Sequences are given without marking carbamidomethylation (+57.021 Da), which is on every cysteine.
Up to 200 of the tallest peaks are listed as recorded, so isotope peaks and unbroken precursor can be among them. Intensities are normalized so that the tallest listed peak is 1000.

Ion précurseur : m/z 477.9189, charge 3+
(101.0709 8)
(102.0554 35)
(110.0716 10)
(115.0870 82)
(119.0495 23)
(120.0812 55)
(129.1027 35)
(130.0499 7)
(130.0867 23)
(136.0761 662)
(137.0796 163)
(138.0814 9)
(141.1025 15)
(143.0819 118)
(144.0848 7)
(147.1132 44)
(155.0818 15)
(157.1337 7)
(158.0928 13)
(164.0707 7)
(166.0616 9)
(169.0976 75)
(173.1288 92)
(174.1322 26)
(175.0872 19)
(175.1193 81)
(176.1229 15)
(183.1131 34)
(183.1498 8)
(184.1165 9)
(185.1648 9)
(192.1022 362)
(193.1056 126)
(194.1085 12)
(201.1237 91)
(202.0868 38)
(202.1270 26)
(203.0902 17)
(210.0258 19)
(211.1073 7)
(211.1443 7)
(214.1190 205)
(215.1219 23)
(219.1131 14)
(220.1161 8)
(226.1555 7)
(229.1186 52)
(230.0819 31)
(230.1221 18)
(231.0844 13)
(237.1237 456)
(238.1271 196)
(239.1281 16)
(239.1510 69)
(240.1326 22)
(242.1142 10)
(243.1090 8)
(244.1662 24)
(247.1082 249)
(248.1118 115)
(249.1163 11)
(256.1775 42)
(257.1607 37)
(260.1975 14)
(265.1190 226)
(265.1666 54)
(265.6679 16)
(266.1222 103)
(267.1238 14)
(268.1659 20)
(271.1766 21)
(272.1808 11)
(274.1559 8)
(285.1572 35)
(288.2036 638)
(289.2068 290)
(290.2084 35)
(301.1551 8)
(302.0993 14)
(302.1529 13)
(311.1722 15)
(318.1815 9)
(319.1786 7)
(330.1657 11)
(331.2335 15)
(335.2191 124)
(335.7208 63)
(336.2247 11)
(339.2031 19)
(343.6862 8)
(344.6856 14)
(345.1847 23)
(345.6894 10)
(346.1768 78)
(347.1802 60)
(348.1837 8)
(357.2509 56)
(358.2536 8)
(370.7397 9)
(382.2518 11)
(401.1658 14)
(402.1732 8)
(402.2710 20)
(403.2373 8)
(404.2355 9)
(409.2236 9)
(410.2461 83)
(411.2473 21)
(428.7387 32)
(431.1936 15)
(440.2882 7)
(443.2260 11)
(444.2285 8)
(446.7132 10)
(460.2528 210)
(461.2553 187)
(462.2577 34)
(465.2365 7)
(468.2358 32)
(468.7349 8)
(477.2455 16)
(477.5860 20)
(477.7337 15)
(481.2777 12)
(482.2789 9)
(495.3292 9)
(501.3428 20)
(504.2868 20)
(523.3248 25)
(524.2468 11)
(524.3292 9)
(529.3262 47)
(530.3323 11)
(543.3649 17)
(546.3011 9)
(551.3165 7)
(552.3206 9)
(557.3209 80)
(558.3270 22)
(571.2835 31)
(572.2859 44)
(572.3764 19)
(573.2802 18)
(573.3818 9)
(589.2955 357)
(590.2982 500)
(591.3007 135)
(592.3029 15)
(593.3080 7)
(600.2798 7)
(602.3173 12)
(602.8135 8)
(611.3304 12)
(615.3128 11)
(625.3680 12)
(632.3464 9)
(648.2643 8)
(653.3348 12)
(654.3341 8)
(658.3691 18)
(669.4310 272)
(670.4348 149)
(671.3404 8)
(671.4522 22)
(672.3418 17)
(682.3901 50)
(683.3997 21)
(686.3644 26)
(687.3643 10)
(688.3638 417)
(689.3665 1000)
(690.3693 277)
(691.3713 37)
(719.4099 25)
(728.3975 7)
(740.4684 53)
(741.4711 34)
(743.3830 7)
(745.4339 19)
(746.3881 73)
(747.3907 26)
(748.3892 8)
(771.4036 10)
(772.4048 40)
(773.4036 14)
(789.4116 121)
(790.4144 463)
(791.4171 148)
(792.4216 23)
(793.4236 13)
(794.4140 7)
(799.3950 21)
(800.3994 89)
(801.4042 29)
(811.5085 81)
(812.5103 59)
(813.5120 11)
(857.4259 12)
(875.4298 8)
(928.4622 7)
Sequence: VRPGFEGGQM[+15.9949]PLK - 99%
Theoretical neutral mass: 1430.7340 Da
Error: +0.6 ppm
Bond coverage: 9 of 12
From protein: Large ribosomal subunit protein uL15 (rplO, Q9KP03)
Location: 46-58
Organism: Vibrio cholerae
Observed mass: 1430.735 Da
Order not shown by the fragments: V1-R2, P3-F5
Ion assignments: 147.1132 y1, 260.1975 y2, 357.2509 y3, 504.2868 y4, 632.3464 y5, 689.3665 y6, 345.1847 y6^2+, 746.3881 y7, 875.4298 y8, 256.1775 b2, 557.3209 b5, 686.3644 b6, 343.6862 b6^2+, 743.3830 b7, 800.3994 b8, 928.4622 b9, 129.1027 y1-H2O, 130.0867 y1-NH3, 440.2882 y4-CH4SO, 615.3128 y5-NH3, 625.3680 y6-CH4SO, 672.3418 y6-NH3, 682.3901 y7-CH4SO, 857.4259 y8-H2O, 239.1510 b2-NH3, 335.2191 b3-H2O, 529.3262 a5, 658.3691 a6, 243.1090 int(GGQ), 302.1529 int(PGF), 431.1936 int(PGFE), 101.0709 imm. Q, 102.0554 imm. E, 120.0812 imm. F, 336.2247 b3-H2O iso1, 345.6894 y6^2+ iso1, 358.2536 y3 iso1, 530.3323 a5 iso1, 558.3270 b5 iso1, 683.3997 y7-CH4SO iso1, 687.3643 b6 iso1, 690.3693 y6 iso1, 691.3713 y6 iso2, 747.3907 y7 iso1, 748.3892 y7 iso2, 801.4042 b8 iso1
Further peaks fit a co-eluting peptide: YTVEGDLR (2+), giving 175.1193 y1, 265.1190 b2, 288.2036 y2, 460.2528 y4, 589.2955 y5, 688.3638 y6, 789.4116 y7

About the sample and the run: The sample was taken from Vibrio cholerae O1 biovar El Tor str. N16961. Recorded for this sample: strain: N16961; material: membrane fraction; fraction: gel band 10. The protease here was trypsin. Which instrument? Orbitrap Fusion Lumos.